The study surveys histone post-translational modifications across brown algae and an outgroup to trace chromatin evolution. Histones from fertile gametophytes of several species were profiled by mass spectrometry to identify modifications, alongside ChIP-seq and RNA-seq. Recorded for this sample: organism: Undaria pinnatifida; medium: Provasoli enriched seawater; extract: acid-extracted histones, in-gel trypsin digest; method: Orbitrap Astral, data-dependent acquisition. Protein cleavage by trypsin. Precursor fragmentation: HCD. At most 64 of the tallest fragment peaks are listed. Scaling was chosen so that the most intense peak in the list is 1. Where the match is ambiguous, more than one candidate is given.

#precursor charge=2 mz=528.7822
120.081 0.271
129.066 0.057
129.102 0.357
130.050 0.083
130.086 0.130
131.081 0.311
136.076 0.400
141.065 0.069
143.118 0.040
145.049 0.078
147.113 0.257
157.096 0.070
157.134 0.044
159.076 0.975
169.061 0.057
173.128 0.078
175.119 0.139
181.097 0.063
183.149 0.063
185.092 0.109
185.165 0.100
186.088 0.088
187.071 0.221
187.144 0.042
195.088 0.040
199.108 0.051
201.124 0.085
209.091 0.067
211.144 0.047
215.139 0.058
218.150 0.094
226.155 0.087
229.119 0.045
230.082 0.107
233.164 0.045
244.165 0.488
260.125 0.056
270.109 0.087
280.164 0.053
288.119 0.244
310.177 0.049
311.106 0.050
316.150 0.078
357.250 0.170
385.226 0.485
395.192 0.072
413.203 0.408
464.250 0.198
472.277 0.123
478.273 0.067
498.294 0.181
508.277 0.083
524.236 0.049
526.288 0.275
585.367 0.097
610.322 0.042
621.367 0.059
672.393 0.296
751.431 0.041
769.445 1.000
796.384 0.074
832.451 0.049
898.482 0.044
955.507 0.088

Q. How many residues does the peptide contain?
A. 10 residues in total.

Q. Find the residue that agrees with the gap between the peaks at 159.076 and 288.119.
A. Between the peaks lies a gap of 129.043, matching glutamate (E), for which the residue mass is 129.043.

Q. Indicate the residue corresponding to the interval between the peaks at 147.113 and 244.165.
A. They sit 97.052 apart, and that matches proline (P) (residue mass 97.053).

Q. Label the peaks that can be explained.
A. y7 = 769.445; b2 = 159.076; y2 = 244.165; y7²⁺ = 385.226; internal PSLD = 413.203; y1-H2O = 129.102; a2 = 131.081; y6 = 672.393; internal PSLDL = 526.288; y1 = 147.113; b3 = 288.119; internal GE = 187.071; y3 = 357.250; y1-NH3 = 130.086; y4 = 472.277; internal PS = 185.092; y9 = 955.507; b3-H2O = 270.109; y2-H2O = 226.155; internal SL = 201.124; internal SL-CO = 173.128; internal SLD = 316.150; internal PS-CO = 157.096; b2-H2O = 141.065; internal LP-CO = 183.149; internal GE-H2O = 169.061; a3 = 260.125; internal LP = 211.144; internal LD = 229.119; y8 = 898.482; y7-H2O = 751.431

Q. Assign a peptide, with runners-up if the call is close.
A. TGEPSLDLPK (0.99)

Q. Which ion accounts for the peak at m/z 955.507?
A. At m/z 955.507: y9, corresponding to the last 9 residues (GEPSLDLPK), charge 1+.

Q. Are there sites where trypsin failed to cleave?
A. Zero missed sites.

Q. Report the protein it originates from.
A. Photosystem II CP47 reaction center protein (psbB, A0A0R6LV29, Undaria pinnatifida), residues 129 to 138; the same sequence is also encoded elsewhere (other genes: 1).